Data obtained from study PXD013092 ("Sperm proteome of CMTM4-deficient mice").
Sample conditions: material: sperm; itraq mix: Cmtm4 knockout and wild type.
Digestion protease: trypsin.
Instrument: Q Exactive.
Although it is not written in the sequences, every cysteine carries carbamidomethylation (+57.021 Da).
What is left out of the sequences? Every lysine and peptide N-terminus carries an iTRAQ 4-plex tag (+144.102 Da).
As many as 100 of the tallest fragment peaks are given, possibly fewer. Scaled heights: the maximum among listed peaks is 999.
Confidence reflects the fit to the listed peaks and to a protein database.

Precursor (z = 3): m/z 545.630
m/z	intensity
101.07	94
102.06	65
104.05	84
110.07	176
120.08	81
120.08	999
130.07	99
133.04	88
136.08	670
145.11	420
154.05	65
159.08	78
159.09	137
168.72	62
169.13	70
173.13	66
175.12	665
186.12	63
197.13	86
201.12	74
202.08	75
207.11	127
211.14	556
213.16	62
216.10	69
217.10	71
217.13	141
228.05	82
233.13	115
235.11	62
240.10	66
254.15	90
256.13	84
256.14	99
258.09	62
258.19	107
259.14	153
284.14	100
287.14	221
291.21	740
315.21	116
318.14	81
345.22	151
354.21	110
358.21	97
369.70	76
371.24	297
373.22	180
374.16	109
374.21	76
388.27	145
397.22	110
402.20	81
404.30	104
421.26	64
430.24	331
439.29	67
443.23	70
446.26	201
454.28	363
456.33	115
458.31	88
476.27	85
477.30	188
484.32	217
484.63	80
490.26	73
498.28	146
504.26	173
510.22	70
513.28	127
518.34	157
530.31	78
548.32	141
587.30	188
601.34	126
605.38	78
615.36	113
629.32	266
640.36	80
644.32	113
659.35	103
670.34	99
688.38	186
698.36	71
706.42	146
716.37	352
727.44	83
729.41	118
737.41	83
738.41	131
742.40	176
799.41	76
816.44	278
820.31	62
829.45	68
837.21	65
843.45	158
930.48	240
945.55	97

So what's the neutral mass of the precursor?
Applying (m/z − 1.00728) × 3 yields 1633.868 Da.

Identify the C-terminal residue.
The residue is arginine (R).

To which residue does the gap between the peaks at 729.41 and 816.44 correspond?
The peaks are 87.03 apart, matching serine (S) with residue mass 87.03.

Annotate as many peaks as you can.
{"175.12": "y1 +R", "371.24": "y3 +PV", "186.12": "y3^2", "484.32": "y4 +L", "615.36": "y5 +M", "729.41": "y6 +N", "816.44": "y7 +S", "688.38": "y12^2", "373.22": "b2 +DL", "504.26": "b3 +M", "354.21": "y3-NH3", "799.41": "y7-NH3", "587.30": "b4-H2O", "345.22": "a2", "476.27": "a3", "104.05": "imm M", "145.11": "intact tag"}

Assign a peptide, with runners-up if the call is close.
DLMTTLSNMLPVR (confidence 0.99)

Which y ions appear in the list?
y1, y3, y4, y5, y6, y7 and y12.

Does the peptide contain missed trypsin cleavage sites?
No missed sites.